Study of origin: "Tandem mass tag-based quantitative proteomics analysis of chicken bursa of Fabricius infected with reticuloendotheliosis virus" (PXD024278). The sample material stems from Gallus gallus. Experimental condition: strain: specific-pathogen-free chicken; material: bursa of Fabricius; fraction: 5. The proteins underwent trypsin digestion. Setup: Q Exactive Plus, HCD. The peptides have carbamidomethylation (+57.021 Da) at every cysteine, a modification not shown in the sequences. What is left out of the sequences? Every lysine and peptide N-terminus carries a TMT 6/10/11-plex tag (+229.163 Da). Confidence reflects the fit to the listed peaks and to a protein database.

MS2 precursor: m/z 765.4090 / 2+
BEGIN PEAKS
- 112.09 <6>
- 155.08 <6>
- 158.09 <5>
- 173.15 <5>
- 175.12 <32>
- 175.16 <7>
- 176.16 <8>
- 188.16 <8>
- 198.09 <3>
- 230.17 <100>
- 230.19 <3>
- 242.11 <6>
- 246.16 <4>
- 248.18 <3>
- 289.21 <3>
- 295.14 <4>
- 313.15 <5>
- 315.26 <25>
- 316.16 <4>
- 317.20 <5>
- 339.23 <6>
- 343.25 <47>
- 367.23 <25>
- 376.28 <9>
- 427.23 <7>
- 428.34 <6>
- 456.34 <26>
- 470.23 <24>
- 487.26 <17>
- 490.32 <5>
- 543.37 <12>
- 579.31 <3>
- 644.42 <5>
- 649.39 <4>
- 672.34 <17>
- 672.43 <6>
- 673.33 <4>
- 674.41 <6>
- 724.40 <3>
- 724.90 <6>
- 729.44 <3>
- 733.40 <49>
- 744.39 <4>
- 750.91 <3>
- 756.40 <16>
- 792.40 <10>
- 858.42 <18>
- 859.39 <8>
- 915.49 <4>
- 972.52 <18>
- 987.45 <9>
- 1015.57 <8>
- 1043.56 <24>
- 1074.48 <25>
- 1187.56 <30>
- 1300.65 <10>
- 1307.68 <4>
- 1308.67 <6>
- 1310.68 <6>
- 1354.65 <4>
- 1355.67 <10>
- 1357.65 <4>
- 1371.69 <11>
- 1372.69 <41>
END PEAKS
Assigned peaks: {"175.12": "y1 +R", "246.16": "y2 +A", "487.26": "y5 +PGS", "672.34": "y8 +GGA", "987.45": "y11 +EGE", "1074.48": "y12 +S", "1187.56": "y13 +L", "343.25": "b1 +L", "456.34": "b2 +L", "543.37": "b3 +S", "729.44": "b5 +EG", "915.49": "b7 +EG", "972.52": "b8 +G", "1043.56": "b9 +A", "158.09": "y1-NH3", "316.16": "y3-NH3", "470.23": "y5-NH3", "315.26": "a1", "428.34": "a2", "756.40": "precursor-H2O++", "155.08": "internal PG", "242.11": "internal PGS", "313.15": "internal APGS", "112.09": "imm R-NH3", "230.17": "whole tag"}
Call: LLSEGEGGAPGSAR [99%]
Molecular formula: C61[13C]4H109N18[15N]O23
Error: -0.9 ppm
Bond coverage: 10 of 13
Protein match: F-box protein 28 (FBXO28, A0A8V0Z3H2)
Precursor neutral mass: 1528.803 Da
Order not shown by the fragments: E4-G5, P10-S12